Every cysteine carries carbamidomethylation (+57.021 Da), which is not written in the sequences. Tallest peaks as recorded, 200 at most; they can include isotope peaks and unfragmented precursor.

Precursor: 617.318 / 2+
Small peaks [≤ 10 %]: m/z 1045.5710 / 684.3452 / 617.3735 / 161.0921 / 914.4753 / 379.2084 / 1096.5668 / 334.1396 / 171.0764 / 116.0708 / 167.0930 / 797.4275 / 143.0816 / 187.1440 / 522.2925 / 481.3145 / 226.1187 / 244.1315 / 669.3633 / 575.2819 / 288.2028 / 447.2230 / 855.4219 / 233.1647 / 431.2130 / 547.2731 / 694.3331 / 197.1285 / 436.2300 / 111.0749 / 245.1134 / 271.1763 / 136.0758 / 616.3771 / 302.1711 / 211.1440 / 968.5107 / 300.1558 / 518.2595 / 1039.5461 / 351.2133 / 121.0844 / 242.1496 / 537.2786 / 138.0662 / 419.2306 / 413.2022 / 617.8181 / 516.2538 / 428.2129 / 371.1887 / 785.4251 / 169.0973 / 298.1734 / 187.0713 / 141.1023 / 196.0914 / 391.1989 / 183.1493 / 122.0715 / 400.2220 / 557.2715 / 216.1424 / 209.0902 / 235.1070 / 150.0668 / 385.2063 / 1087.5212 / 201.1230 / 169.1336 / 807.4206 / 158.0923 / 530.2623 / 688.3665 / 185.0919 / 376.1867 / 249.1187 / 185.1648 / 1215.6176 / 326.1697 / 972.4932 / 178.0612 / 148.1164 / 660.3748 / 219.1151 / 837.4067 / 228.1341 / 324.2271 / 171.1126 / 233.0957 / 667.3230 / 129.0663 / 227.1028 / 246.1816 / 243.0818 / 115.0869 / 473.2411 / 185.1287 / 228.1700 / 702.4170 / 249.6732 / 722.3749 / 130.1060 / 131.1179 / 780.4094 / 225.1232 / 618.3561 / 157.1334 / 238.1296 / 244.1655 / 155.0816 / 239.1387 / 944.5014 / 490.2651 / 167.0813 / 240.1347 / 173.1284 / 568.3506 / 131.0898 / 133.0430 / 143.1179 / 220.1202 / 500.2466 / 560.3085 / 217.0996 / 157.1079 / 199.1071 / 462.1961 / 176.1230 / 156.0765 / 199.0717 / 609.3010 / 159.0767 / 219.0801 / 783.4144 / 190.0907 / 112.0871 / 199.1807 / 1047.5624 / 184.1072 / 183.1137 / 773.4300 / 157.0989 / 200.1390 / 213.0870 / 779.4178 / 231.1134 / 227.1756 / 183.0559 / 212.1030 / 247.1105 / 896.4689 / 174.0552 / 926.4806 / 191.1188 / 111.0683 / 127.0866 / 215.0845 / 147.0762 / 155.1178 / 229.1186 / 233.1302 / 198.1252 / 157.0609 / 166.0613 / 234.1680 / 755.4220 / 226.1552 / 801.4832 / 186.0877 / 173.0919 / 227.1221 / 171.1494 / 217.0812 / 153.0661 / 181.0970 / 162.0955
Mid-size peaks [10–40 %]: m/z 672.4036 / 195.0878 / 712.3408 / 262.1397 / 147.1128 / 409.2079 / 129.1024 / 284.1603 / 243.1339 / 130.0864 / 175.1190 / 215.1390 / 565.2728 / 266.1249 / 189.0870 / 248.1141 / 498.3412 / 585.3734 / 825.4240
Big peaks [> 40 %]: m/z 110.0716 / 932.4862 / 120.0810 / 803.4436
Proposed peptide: HGALGEFIFDK [confident]
Modifications: none | Calculated monoisotopic mass: 1232.6190 Da | Share of listed intensity explained: 52% | Backbone bonds with an ion: 10 of 10 | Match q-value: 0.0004 | Measured neutral mass: 1232.621 Da | Order not shown by the fragments: none
Fragment annotation: 110.07 is immonium H | 111.07 is immonium H isotope | 120.08 is immonium F | 121.08 is immonium F isotope | 129.07 is int GA | 129.10 is y1-H2O | 130.09 is y1-NH3 | 130.11 is y1-H2O isotope | 131.09 is y1-NH3 isotope | 143.12 is int LG-CO | 147.11 is y1 | 148.12 is y1 isotope | 157.13 is int AL-CO | 159.08 is int GE-CO | 167.09 is a2 | 171.11 is int LG | 185.13 is int AL | 187.07 is int GE | 195.09 is b2 | 196.09 is b2 isotope | 238.13 is a3 | 242.15 is int GAL | 244.13 is y2-H2O | 245.11 is y2-NH3 | 248.11 is b3-H2O | 249.12 is b3-H2O isotope | 262.14 is y2 | 266.12 is b3 | 300.16 is int LGE | 334.14 is int GEF | 351.21 is a4 | 376.19 is int IFD | 379.21 is b4 | 391.20 is y3-H2O | 409.21 is y3 | 428.21 is y7++ | 436.23 is b5 | 447.22 is int LGEF | 522.29 is y4 | 537.28 is a6 | 565.27 is b6 | 669.36 is y5 | 684.35 is a7 | 694.33 is b7-H2O | 712.34 is b7 | 797.43 is a8 | 807.42 is b8-H2O | 825.42 is b8 | 837.41 is y7-H2O | 855.42 is y7 | 944.50 is a9 | 968.51 is y8 | 972.49 is b9 | 1039.55 is y9 | 1087.52 is b10 | 1096.57 is y10

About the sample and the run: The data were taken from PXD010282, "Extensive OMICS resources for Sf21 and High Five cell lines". Organisms in this study: Spodoptera frugiperda and Trichoplusia ni. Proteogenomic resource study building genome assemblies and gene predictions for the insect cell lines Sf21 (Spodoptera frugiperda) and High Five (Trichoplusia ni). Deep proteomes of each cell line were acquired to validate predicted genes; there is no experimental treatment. The sample: strain: Sf21; material: cells; extract: tryptic peptides, high pH reversed-phase prefractionated; method: MaxQuant Andromeda peak list, HCD FTMS. The sample was digested using trypsin. Processing: isotope clusters collapsed and converted to charge 1; other peaks left as measured.